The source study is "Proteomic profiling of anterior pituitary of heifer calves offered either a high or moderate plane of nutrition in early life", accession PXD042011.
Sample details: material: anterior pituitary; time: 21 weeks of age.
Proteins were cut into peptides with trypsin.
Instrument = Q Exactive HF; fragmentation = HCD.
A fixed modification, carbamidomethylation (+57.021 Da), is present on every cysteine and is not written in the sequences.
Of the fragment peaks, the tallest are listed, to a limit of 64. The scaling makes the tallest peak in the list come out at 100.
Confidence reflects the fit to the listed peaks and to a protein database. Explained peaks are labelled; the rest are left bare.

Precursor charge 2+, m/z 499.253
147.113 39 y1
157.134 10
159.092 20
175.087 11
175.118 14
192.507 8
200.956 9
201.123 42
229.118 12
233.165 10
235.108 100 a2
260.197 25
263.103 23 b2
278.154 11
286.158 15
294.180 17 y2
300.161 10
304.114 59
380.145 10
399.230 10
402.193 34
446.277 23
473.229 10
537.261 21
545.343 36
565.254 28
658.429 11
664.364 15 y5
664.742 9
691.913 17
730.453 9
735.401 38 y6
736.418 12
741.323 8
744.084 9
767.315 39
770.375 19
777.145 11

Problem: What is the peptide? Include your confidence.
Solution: DFAQELFK (prob. 90%)